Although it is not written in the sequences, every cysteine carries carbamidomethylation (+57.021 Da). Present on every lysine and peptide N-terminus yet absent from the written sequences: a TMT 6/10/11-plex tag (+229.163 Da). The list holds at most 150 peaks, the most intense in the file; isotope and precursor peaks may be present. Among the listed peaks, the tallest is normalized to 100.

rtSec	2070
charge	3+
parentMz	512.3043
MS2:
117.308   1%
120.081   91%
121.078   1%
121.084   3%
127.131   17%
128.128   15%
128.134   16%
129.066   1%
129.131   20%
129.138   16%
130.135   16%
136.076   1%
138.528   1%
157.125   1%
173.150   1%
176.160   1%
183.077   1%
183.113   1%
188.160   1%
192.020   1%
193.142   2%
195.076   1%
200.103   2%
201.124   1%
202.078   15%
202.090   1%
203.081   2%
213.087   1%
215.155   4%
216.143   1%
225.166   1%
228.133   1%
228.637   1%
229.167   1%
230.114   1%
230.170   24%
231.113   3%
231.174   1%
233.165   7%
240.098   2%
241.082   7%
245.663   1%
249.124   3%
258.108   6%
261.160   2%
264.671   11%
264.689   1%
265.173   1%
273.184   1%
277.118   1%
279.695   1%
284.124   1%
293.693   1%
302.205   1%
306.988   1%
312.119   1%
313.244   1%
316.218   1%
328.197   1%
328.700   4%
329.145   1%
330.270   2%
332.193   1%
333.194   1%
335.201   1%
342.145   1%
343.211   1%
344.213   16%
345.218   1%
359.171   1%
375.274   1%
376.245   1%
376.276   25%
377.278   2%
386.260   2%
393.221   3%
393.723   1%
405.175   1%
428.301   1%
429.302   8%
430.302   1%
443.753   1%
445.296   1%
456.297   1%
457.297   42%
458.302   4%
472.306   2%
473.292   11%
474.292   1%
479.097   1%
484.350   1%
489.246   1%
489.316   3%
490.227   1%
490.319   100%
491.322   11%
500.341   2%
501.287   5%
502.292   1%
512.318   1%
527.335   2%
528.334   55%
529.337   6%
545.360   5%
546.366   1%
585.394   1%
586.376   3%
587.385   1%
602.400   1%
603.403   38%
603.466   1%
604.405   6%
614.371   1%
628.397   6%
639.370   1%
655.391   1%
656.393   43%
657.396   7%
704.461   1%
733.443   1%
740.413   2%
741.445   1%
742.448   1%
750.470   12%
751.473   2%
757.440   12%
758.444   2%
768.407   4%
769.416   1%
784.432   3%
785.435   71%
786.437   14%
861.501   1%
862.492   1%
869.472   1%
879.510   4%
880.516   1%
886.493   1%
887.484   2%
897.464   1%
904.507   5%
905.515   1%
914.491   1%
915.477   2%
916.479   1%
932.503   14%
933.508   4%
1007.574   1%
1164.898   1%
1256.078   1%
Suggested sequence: NIAQEFINK
How sure: confident, 99%
PTMs: only the fixed ones | Error: -0.7 ppm | Share of listed intensity explained: 87% | Bond coverage: 8 of 8 | Neutral mass: 1533.891 Da
Interpreted peaks: y1 376.276, y2 490.319, y2++ 245.663, y3 603.403, y3++ 302.205, y4 750.470, y5 879.510, y6 1007.574, b1 344.213, b2 457.297, b3 528.334, b4 656.393, b5 785.435, b6 932.503, y2-H2O 472.306, y2-NH3 473.292, y3-H2O 585.394, y3-NH3 586.376, y3-NH3++ 293.693, y4-NH3 733.443, y5-H2O 861.501, y5-NH3 862.492, b4-NH3 639.370, b5-NH3 768.407, b6-H2O 914.491, b6-NH3 915.477, a1 316.218, a2 429.302, a3 500.341, a4 628.397, a5 757.440, a6 904.507, int. AQ 200.103, int. IN 228.133, int. QE-CO 230.114, int. FI-CO 233.165, int. QE-H2O 240.098, int. EF-CO 249.124, int. QE 258.108, int. FI 261.160, int. EF 277.118, int. AQE 329.145, int. QEF 405.175, immonium F 120.081, intact tag 230.170, reporter ion 127.131, reporter ion 128.128, reporter ion 128.134, reporter ion 129.131, reporter ion 129.138, reporter ion 130.135, immonium F isotope 121.084, intact tag isotope 231.174, b1 isotope 345.218, y1 isotope 377.278, a2 isotope 430.302, b2 isotope 458.302, y2-NH3 isotope 474.292, y2 isotope 491.322, b3 isotope 529.337, y3-NH3 isotope 587.385, y3 isotope 604.405, b4 isotope 657.396, y4 isotope 751.473, a5 isotope 758.444, b5-NH3 isotope 769.416, b5 isotope 786.437, y5 isotope 880.516, a6 isotope 905.515, b6-NH3 isotope 916.479, b6 isotope 933.508

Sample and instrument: Taxon: Chryseobacterium sp. P567. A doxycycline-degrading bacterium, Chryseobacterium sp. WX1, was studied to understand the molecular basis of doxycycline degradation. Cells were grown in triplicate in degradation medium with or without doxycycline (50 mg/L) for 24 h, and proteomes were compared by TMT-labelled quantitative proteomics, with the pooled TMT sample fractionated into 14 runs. Experimental condition: strain: WX1; material: cells; time: 24 h; medium: doxycycline degradation medium. Proteolysis: trypsin. Measured on Orbitrap Exploris 480 (HCD).